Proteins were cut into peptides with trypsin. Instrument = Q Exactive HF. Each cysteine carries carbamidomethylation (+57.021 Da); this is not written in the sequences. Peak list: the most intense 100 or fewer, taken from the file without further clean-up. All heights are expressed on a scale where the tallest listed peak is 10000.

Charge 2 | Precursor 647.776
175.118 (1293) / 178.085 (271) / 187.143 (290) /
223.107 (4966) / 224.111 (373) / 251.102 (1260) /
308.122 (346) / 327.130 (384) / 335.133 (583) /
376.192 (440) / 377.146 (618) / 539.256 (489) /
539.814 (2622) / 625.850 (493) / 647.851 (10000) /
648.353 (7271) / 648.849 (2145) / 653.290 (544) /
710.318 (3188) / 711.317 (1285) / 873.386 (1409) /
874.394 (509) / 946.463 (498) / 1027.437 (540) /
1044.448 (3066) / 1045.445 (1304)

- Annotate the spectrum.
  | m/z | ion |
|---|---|
| 175.118 | y1 |
| 376.192 | y4 |
| 539.256 | y5 |
| 653.290 | y6 |
| 710.318 | y7 |
| 873.386 | y8 |
| 1044.448 | y10 |
| 251.102 | b2 |
| 308.122 | b3 |
| 223.107 | a2 |
| 335.133 | YGN internal |
| 224.111 | a2 iso1 |
| 711.317 | y7 iso1 |
| 874.394 | y8 iso1 |
| 1045.445 | y10 iso1 |

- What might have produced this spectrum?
  SYGNYGNYGGSR (confidence 99%)

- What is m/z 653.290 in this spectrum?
  mz=653.290; ion=y6; description=the last 6 residues (NYGGSR), charge 1+

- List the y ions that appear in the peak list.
  y1, y4, y5, y6, y7, y8 and y10.

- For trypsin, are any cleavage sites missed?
  Zero.